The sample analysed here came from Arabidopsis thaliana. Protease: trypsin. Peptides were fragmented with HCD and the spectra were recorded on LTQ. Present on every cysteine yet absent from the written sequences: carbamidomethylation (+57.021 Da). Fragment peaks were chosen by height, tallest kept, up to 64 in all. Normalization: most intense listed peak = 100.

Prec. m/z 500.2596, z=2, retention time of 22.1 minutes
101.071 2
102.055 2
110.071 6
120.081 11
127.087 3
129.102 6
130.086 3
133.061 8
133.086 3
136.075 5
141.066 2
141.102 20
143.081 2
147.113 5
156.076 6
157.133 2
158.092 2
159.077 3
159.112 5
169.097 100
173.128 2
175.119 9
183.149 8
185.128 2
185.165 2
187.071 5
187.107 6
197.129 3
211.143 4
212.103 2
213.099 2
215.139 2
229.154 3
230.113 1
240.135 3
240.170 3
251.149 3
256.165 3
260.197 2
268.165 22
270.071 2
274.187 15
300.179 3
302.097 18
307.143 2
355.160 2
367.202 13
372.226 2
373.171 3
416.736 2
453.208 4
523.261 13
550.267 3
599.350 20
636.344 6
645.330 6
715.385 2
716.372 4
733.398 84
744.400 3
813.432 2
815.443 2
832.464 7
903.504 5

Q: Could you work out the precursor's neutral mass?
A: First m/z − 1.00728, then × 2: 998.505 Da.

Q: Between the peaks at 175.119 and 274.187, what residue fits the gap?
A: With a residue mass of 99.068, valine (V) matches the gap of 99.068.

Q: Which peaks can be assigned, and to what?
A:
  158.09 y1-NH3
  159.08 a2
  175.12 y1
  187.07 b2
  274.19 y2
  300.18 y5²⁺
  302.10 b3
  599.35 y5

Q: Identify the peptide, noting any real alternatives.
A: ADDVPLDVR - secure, 99%

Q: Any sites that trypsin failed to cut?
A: Missed cleavages: none.

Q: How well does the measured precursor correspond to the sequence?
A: The theoretical value, m/z 500.2589, yields a relative error of +1.4 ppm.